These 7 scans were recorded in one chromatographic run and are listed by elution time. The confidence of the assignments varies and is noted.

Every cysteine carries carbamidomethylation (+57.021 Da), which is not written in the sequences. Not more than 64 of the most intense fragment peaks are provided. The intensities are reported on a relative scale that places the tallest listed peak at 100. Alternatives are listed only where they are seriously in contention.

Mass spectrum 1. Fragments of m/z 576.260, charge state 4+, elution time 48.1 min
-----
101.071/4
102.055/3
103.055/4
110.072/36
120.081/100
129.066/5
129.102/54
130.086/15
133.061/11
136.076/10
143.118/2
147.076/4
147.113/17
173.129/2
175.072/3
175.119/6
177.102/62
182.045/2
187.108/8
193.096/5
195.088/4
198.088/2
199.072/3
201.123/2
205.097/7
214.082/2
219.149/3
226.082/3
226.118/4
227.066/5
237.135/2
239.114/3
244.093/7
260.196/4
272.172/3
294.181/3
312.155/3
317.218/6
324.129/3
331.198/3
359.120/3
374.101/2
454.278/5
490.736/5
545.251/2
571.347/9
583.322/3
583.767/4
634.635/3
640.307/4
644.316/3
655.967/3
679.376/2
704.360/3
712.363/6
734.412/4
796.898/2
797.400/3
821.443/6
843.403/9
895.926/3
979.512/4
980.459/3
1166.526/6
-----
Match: GFDQDM[Oxidation]ANKIGEHMEEHGIK [near certain, 99%]
Share of listed intensity explained: 72%; Organism: Homo sapiens
Fragment annotation:
- imm Q, 101.071
- imm E, 102.055
- imm H, 110.072
- imm F, 120.081
- y1-H2O, 129.102
- y1-NH3, 130.086
- y1, 147.113
- a2, 177.102
- internal-HG, 195.088
- b2, 205.097
- internal-DQ, 244.093
- y2, 260.196
- y3, 317.218
- internal-GEH, 324.129
- internal-DQD, 359.120
- y4, 454.278
- y8 2+, 490.736
- y5, 583.322
- y10 2+, 583.767
- y11 2+, 640.307
- y12 2+, 704.360
- y6, 712.363
- y14 2+, 796.898
- y14 2+ M+1, 797.400
- y7, 843.403
- y8, 980.459
- y10, 1166.526

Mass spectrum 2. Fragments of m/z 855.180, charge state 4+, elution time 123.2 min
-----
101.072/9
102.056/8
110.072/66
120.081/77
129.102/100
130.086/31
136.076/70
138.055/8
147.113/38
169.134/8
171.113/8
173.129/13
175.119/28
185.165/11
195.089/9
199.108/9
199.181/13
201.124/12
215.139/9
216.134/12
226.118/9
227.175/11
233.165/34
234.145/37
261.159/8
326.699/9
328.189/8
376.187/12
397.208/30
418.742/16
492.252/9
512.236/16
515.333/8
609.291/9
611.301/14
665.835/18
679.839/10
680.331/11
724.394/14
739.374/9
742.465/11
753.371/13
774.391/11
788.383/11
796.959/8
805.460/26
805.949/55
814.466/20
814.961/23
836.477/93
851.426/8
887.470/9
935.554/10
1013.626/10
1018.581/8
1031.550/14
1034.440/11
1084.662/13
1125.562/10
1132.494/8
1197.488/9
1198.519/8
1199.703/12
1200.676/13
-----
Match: LFDANKDRFNHFSLTLNTN[Deamidated]HGHILVDYSK [toss-up, 40%]; or LFDANKDRFNHFSLTLN[Deamidated]TNHGHILVDYSK [toss-up, 40%]
The doubt is over which residue is modified.
Fragment annotation (best match):
- imm H, 110.072
- imm F, 120.081
- y1-H2O, 129.102
- y1-NH3, 130.086
- imm Y, 136.076
- y1, 147.113
- internal-SL-CO, 173.129
- internal-HG, 195.089
- y3 2+, 199.108
- internal-IL-CO, 199.181
- internal-SL, 201.124
- internal-LT, 215.139
- y2-H2O, 216.134
- internal-IL, 227.175
- a2, 233.165
- y2, 234.145
- b2, 261.159
- internal-LVD, 328.189
- b3, 376.187
- y3, 397.208
- y4, 512.236
- y5, 611.301
- b11 2+, 679.839
- y6, 724.394
- b12 2+, 753.371
- b13-NH3 2+, 788.383
- y9, 1031.550
- b19 2+, 1125.562

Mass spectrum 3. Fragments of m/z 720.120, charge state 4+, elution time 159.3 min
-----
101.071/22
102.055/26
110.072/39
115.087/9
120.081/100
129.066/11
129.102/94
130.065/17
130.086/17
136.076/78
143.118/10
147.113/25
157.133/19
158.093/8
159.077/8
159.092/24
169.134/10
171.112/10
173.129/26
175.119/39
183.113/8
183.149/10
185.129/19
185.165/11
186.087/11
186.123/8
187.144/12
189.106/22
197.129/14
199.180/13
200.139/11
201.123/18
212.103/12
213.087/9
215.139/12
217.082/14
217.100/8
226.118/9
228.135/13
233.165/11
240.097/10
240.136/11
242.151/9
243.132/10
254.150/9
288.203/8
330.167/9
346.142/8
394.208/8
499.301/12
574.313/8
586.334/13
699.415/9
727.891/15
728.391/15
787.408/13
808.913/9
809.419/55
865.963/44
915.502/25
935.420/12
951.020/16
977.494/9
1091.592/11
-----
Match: LASAFTEEQAVLYNQRVEEISPNIR [very likely, 90%]
Share of listed intensity explained: 46%; Organism: Homo sapiens
Fragment annotation:
- imm Q, 101.071
- imm E, 102.055
- imm F, 120.081
- imm Y, 136.076
- a2, 157.133
- y1-NH3, 158.093
- y1, 175.119
- b2, 185.129
- b3-H2O, 254.150
- y2, 288.203
- internal-EIS, 330.167
- y4, 499.301
- y5, 586.334
- y6, 699.415
- y12 2+, 727.891
- y12 2+ M+1, 728.391
- y13 2+, 809.419
- y14 2+, 865.963
- y15 2+, 915.502
- y16 2+, 951.020

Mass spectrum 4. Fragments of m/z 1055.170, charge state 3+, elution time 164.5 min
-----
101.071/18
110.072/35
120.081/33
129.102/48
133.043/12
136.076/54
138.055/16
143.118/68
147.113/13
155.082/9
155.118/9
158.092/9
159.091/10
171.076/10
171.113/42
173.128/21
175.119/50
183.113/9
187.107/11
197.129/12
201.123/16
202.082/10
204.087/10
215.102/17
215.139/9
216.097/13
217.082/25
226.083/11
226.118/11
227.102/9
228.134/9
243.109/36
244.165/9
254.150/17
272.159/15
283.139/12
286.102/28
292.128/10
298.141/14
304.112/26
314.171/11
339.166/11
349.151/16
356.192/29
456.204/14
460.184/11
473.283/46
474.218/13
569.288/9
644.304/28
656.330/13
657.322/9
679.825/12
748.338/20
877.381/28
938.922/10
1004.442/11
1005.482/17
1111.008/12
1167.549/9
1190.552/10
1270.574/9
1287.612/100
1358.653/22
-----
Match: AVTDSINQLITMCTQQAPGQKECDNALR picked at isotope +1 [likely, 80%]; or AVTDSIN[Deamidated]QLITMCTQQAPGQKECDNALR [long shot, 5%]
Organism: Homo sapiens
Fragment annotation (best match):
- imm Q, 101.071
- imm C(cam), 133.043
- a2, 143.118
- internal-PG, 155.082
- y1-NH3, 158.092
- b2, 171.113
- internal-VT-CO, 173.128
- y1, 175.119
- internal-VT-H2O, 183.113
- internal-IT-H2O, 197.129
- internal-VT, 201.123
- internal-IT, 215.139
- internal-TD, 217.082
- internal-APG, 226.118
- internal-IN, 228.134
- internal-NQ, 243.109
- a3, 244.165
- b3-H2O, 254.150
- b3, 272.159
- internal-PGQ, 283.139
- internal-TDS-H2O, 286.102
- internal-TDS, 304.112
- internal-INQ, 356.192
- b5-H2O, 456.204
- y4, 473.283
- b5, 474.218
- b6-H2O, 569.288
- y11 2+, 644.304
- y12 2+, 679.825
- y6, 748.338
- y7, 877.381
- y8, 1005.482
- y19 2+, 1111.008
- y20 2+, 1167.549
- y10, 1190.552
- y11-NH3, 1270.574
- y11, 1287.612
- y12, 1358.653

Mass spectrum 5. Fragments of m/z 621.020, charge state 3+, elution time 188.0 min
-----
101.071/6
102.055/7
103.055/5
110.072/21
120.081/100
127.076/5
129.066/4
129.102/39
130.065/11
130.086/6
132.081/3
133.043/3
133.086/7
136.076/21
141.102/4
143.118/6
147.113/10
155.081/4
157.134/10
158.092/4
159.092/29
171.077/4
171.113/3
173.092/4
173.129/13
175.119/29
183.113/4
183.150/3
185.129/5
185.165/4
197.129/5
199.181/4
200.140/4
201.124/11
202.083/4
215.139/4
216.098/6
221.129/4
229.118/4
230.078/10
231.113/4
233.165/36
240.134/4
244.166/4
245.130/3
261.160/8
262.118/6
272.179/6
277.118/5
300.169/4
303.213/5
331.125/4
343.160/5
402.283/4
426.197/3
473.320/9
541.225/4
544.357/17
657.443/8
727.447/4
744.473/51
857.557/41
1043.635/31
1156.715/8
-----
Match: IFNTNNLWISLAAVKR picked at isotope +1 [toss-up, 55%]; or IFN[Deamidated]TNNLWISLAAVKR [long shot, 10%]; or IFNTNN[Deamidated]LWISLAAVKR [long shot, 10%]; or IFNTN[Deamidated]NLWISLAAVKR [long shot, 10%]
Organism: Homo sapiens
Fragment annotation (best match):
- imm F, 120.081
- internal-AV-CO, 143.118
- internal-LA-CO, 157.134
- y1-NH3, 158.092
- imm W, 159.092
- internal-AV, 171.113
- internal-IS-CO, 173.129
- y1, 175.119
- internal-IS-H2O, 183.113
- internal-LA, 185.129
- internal-IS, 201.124
- internal-NT, 216.098
- a2, 233.165
- b2, 261.160
- internal-FN, 262.118
- internal-LW, 300.169
- y2, 303.213
- y3, 402.283
- y4, 473.320
- y5, 544.357
- y6, 657.443
- y7-NH3, 727.447
- y7, 744.473
- y8, 857.557
- y9, 1043.635
- y10, 1156.715

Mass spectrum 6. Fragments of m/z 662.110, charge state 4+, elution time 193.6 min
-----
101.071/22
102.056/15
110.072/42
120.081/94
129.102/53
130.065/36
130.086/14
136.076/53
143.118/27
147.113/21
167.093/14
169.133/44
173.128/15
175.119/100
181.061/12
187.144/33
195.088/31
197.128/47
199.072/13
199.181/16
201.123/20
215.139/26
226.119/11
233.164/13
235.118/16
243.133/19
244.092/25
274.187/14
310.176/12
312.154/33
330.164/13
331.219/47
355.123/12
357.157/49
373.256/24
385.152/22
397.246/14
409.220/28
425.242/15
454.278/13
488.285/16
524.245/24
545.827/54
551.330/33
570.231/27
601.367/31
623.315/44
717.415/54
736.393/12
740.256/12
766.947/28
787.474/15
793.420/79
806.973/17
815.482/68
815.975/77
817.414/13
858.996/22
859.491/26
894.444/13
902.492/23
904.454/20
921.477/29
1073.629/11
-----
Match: ESLLEDQ[Deamidated]LSPVLTEPHLLALDRR [likely, 75%]; or ESLLEDQLSPVLTEPHLLALDRR picked at isotope +1 [long shot, 15%]
The extra dalton could be deamidation or an isotope peak.
Organism: Homo sapiens
Fragment annotation (best match):
- a1, 102.056
- imm H, 110.072
- y1, 175.119
- b2-H2O, 199.072
- b3-H2O, 312.154
- b3, 330.164
- y2, 331.219
- internal-LSPV, 397.246
- b4-H2O, 425.242
- y9 2+, 545.827
- y12 2+, 717.415
- y13 2+, 766.947
- y14-NH3 2+, 806.973
- y14 2+, 815.482
- y15 2+, 858.996
- y15 2+ M+1, 859.491
- y9-NH3, 1073.629

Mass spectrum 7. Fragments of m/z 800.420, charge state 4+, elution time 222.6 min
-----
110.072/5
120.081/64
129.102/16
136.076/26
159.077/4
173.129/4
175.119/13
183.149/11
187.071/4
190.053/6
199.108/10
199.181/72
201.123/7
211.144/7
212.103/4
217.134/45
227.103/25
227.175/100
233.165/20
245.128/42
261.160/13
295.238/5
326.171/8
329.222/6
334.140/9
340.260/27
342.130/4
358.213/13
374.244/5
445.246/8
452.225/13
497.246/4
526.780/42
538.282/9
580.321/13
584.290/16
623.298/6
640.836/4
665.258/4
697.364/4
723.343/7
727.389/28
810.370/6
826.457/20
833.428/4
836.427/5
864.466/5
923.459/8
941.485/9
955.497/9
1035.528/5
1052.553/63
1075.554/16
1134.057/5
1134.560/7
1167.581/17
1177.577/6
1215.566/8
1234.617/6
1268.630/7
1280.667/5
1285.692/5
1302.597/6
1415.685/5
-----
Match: LLLFPFLSPQRDPEIYTDPEVFKYNR picked at isotope +1 [likely, 80%]; or LLLFPFLSPQ[Deamidated]RDPEIYTDPEVFKYNR [long shot, 10%]
The extra dalton could be deamidation or an isotope peak.
Organism: Homo sapiens
Fragment annotation (best match):
- imm F, 120.081
- imm Y, 136.076
- internal-LS-CO, 173.129
- y1, 175.119
- internal-PE-CO, 199.108
- a2, 199.181
- internal-LS, 201.123
- internal-FP-CO, 217.134
- internal-PE, 227.103
- b2, 227.175
- internal-LF-CO, 233.165
- internal-FP, 245.128
- internal-LF, 261.160
- internal-PEV, 326.171
- b3, 340.260
- internal-DPE, 342.130
- internal-LFP, 358.213
- internal-LLF, 374.244
- internal-PFLS, 445.246
- y3, 452.225
- internal-PQRD, 497.246
- y8 2+, 526.780
- y4, 580.321
- y9 2+, 584.290
- internal-PQRDPE, 723.343
- y5, 727.389
- y6, 826.457
- y7, 955.497
- y8-NH3, 1035.528
- y8, 1052.553
- y18 2+, 1134.057
- y18 2+ M+1, 1134.560
- y9, 1167.581
- y19 2+, 1177.577
- y10, 1268.630

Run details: The biological source of the sample is Homo sapiens. Conditions of this sample: material: primary fibroblasts; treatment: untreated control; extract: cytoplasmic fraction; method: LC-MS/MS data-dependent, Q Exactive, label-free. The proteins were cleaved with trypsin. Fragmentation method: HCD.